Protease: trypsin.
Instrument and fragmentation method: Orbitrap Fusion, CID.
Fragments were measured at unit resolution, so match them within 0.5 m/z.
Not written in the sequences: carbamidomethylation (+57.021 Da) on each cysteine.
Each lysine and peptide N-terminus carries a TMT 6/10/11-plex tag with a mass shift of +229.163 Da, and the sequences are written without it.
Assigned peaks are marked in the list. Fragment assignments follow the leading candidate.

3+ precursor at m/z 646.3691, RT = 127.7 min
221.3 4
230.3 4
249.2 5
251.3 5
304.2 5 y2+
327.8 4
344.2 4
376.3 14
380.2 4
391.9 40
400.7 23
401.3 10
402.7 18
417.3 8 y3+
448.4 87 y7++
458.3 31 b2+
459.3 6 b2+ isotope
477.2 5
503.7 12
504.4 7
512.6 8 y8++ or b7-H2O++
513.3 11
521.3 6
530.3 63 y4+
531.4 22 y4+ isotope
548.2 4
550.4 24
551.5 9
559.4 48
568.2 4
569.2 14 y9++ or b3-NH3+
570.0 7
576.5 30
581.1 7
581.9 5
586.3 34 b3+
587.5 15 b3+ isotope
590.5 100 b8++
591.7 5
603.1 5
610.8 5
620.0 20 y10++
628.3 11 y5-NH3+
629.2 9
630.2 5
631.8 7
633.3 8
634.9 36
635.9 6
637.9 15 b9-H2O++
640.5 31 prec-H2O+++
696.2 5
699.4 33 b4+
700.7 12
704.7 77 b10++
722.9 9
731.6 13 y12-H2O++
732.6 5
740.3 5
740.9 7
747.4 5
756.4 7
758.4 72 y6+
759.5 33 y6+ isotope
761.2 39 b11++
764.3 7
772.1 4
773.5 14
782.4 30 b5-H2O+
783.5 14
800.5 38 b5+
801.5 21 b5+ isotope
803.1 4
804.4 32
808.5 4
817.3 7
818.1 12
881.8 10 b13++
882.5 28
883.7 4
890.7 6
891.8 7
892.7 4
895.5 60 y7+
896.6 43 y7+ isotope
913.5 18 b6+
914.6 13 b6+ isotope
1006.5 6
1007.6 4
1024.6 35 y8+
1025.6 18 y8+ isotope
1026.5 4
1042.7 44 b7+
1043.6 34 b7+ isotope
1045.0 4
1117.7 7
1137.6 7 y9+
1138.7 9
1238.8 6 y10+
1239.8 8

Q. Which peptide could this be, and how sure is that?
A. IDQITIEHLDLLER
Certainty: 99%

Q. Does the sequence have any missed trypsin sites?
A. None present.